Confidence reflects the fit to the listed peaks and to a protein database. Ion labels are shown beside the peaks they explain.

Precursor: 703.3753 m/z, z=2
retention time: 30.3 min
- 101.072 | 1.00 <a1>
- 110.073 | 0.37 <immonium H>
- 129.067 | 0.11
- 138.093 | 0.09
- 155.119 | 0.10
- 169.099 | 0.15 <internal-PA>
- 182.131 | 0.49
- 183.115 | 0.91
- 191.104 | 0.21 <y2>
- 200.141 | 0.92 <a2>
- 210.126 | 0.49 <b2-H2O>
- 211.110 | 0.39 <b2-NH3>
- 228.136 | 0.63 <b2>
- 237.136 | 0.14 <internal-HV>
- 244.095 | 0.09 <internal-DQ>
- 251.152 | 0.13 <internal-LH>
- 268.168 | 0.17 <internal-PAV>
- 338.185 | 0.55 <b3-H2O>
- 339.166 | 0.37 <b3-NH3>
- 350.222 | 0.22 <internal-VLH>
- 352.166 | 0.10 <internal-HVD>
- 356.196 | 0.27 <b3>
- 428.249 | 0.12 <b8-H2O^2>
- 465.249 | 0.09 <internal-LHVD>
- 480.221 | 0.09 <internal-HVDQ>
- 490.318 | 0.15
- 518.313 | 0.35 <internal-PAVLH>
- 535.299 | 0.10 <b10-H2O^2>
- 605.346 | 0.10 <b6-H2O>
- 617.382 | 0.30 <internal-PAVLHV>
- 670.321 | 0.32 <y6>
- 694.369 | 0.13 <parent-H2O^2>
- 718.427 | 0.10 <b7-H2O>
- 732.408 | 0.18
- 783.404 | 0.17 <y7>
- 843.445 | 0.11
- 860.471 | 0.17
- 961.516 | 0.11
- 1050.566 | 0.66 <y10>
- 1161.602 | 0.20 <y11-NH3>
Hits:
#1 QVQPAVLHVDQTA - probable, 90%
Elemental formula: C61H100N18O20 | Theoretical neutral mass: 1404.7361 Da | Species: Mus musculus | Order not shown by the fragments: Q1-V2, P4-V6, H8-Q11, T12-A13

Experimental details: Origin (species): Mus musculus. Proteins were digested with trypsin. Acquisition was done on Q Exactive.